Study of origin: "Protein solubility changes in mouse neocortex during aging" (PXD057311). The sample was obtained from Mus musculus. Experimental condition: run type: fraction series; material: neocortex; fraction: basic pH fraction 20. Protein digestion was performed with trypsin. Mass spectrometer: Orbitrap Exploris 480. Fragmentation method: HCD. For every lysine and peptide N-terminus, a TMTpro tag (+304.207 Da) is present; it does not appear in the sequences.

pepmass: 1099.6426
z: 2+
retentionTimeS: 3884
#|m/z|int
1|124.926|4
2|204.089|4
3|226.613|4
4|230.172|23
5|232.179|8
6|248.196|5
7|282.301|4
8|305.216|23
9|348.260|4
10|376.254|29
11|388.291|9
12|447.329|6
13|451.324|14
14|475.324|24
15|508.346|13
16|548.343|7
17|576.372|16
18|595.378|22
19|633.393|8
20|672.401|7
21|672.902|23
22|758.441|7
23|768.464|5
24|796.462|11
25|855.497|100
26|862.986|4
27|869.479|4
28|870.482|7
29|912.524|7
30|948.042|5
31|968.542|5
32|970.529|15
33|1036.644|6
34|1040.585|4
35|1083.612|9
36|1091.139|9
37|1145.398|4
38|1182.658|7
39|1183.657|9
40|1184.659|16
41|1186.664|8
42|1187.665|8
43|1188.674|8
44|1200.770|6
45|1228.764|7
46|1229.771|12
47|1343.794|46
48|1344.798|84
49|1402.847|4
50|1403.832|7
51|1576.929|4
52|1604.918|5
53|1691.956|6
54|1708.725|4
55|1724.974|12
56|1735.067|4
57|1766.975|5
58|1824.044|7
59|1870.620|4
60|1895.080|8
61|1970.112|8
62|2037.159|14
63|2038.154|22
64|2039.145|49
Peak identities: 451.324 = y1; 508.346 = y2; 595.378 = y3; 758.441 = y4; 855.497 = y5; 970.529 = y6; 376.254 = b1; 475.324 = b2; 576.372 = b3; 633.393 = b4; 796.462 = b5; 1228.764 = b6; 1343.794 = b7; 672.401 = b7^2; 1604.918 = y9-18; 348.260 = a1; 447.329 = a2; 768.464 = a5; 1200.770 = a6; 1091.139 = p-17^2; 548.343 = internal KD; 305.216 = cleaved tag
Proposed peptide: AVTGYKDPYSGK
Est. probability: 99%
Calculated monoisotopic mass: 2197.2565 Da | Mass error: +6.5 ppm | Matched intensity: 46% | Source protein: Plectin (Plec, Q9QXS1) | Residues: 4154-4165 | Species: Mus musculus | Residues whose order the peaks leave open: none